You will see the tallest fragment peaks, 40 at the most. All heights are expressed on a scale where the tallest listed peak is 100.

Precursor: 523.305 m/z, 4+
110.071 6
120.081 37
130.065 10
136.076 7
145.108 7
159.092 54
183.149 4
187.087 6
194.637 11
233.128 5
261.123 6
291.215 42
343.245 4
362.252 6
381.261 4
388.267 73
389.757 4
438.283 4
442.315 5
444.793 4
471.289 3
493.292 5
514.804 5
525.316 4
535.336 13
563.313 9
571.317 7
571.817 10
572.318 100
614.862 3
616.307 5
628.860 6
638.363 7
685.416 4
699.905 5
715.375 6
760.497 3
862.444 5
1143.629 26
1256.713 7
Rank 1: [iTRAQ4plex]-K[iTRAQ4plex]LFTYSDIWLFPK[iTRAQ4plex]
Estimated probability: 99%
Modifications: an iTRAQ 4-plex tag on the N-terminus, an iTRAQ 4-plex tag on K1 and an iTRAQ 4-plex tag on K13 | Formula: C96[13C]9H156N19[15N]3O22 | Monoisotopic mass: 2089.1978 Da | Matched intensity: 77% | Bond coverage: 8 of 12 | Protein: Beta-1,4 N-acetylgalactosaminyltransferase 2 (B4galnt2, Q09199) | Location: 68-80 | Observed mass: 2089.191 Da | Order not shown by the fragments: K1-T4, W9-L10
Identified fragments: 291.215 [y1 +K[iTRAQ4plex]]; 388.267 [y2 +P]; 194.637 [y2^2]; 535.336 [y3 +F]; 389.757 [b4^2]; 471.289 [b5^2 +Y]; 514.804 [b6^2 +S]; 1143.629 [b7 +D]; 572.318 [b7^2]; 1256.713 [b8 +I]; 628.860 [b8^2]; 760.497 [b4-H2O]; 563.313 [b7-H2O^2]; 120.081 [F immonium]; 136.076 [Y immonium]; 159.092 [W immonium]; 145.108 [tag ion]

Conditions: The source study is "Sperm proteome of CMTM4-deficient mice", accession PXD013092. The specimen is from Mus musculus. The sample: material: sperm; itraq mix: Cmtm4 knockout and wild type. Peptides were produced with trypsin as the protease. The spectra were recorded on Q Exactive.